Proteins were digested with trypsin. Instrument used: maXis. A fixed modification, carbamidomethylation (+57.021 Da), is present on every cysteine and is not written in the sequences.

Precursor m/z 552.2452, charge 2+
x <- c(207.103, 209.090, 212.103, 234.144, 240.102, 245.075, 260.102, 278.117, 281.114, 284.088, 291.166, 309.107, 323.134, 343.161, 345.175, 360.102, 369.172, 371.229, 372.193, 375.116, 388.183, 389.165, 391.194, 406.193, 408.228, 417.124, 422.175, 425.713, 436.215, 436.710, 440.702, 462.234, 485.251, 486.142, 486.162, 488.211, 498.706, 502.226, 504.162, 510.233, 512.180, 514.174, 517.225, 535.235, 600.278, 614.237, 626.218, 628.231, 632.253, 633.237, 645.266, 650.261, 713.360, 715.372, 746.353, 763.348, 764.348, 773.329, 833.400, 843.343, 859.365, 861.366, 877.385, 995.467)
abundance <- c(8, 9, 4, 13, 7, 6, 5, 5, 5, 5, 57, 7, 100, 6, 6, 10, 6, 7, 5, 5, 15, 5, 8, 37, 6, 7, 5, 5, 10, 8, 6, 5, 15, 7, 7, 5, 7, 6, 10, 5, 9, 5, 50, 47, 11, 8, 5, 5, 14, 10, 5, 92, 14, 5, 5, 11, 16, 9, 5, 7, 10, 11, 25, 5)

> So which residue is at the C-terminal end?
Lysine, written K.

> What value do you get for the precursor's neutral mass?
1102.476 Da, i.e. (m/z − 1.00728) × 2.

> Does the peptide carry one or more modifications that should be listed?
None.

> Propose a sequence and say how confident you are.
EPNLDEDGSK
Match confidence: 0.99

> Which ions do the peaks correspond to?
mz,ion
234.144,y2
291.166,y3
406.193,y4
535.235,y5
650.261,y6
763.348,y7
877.385,y8
388.183,y4-H2O
389.165,y4-NH3
517.225,y5-H2O
632.253,y6-H2O
633.237,y6-NH3
209.090,b2-H2O
323.134,b3-H2O
436.215,b4-H2O
212.103,internal PN
245.075,internal DE
343.161,internal NLD
360.102,internal DED
417.124,internal DEDG

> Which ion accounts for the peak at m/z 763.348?
m/z 763.348 is assigned as y7, that is, the last 7 residues (LDEDGSK), charge 1+.

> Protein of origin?
Kinetochore-associated protein KNL-2 homolog (KNL2, F4KCE9), residues 3 to 12; it is shared, with other genes numbering 4.

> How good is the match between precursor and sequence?
The m/z calculates to 552.2462, so the error is -1.8 ppm.